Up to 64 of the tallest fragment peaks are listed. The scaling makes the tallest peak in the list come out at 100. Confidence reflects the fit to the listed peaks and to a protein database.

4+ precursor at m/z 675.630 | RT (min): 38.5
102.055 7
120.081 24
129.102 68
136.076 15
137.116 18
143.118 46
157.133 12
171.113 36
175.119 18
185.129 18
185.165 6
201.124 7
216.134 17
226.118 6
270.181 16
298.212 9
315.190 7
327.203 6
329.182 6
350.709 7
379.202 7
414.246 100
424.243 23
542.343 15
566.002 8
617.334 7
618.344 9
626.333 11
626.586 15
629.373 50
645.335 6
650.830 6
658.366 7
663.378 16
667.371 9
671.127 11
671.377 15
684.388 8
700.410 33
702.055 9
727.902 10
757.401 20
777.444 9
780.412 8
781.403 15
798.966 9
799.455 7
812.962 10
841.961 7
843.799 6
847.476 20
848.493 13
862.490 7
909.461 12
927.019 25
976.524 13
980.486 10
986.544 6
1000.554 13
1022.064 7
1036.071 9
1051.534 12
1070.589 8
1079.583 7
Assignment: AVVIVDDRGRSTGKGIVEFASKPAAR
P(correct): 90%
Modifications: none
Molecular formula: C117H199N37O36
Calculated monoisotopic mass: 2698.4878 Da
Explained intensity: 60%
Taxon: Homo sapiens
Residues the ladder does not order: A1-V2, I4-D7, R8-K14, G15-I16, P23-A25
Fragment assignments:
ion	m/z
y1 +R	175.119
y4 +PAA	414.246
y5 +K	542.343
y6 +S	629.373
y6^2	315.190
y7 +A	700.410
y7^2	350.709
y8 +F	847.476
y8^2	424.243
y9 +E	976.524
y19^3	663.378
y24^3	843.799
b2 +AV	171.113
b3 +V	270.181
b14^2	727.902
b16^2 +GI	812.962
b17^2 +V	862.490
b18^2 +E	927.019
b18^3	618.344
b19^2 +F	1000.554
b19^3	667.371
b20^2 +A	1036.071
b21^2 +S	1079.583
b21-H2O^2	1070.589
a2	143.118
parent-H2O^4	671.127
parent-NH3^4	671.377
int SK	216.134
Imm-E	102.055
Imm-F	120.081

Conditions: The sample under study is from Homo sapiens. Experimental condition: strain: MCF-7; material: cell lysate; method: SILAC, Q Exactive; silac pair: MCF-7 vs MCF-7 control. The peptides result from digestion with trypsin. Frag. method: HCD.